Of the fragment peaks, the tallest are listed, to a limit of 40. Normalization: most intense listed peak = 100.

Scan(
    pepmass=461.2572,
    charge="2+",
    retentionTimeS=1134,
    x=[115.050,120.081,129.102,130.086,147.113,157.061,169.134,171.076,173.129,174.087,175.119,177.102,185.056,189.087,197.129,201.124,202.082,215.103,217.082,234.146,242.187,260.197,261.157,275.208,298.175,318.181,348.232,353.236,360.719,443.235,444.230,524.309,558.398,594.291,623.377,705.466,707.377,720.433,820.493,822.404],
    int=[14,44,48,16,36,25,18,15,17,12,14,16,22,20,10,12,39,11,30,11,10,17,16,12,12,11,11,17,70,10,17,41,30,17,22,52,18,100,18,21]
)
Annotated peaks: 129.102 y1-H2O, 130.086 y1-NH3, 147.113 y1, 174.087 a2, 185.056 b2-NH3, 202.082 b2, 242.187 y2-H2O, 260.197 y2, 298.175 PVT internal, 360.719 y6^2, 524.309 y4, 623.377 y5, 720.433 y6
ID: SNPVTYIK - 0.99
Modifications: none; Calculated mass: 920.4967 Da; Precursor mass error: +3.4 ppm; Share of listed intensity explained: 47%; Backbone bonds with an ion: 5 of 7; Protein match: UvrABC system protein A (Celly_2730, F0RAI4); Residues: 681-688; Observed mass: 920.500 Da; Order not fixed by the main ion series: S1-N2, T5-Y6

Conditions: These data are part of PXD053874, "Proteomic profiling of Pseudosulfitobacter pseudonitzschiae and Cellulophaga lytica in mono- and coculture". The study's record names Cellulophaga lytica and Pseudosulfitobacter pseudonitzschiae. The sample was digested using trypsin. Tandem mass spectra were obtained on Orbitrap Exploris 480 by means of HCD fragmentation.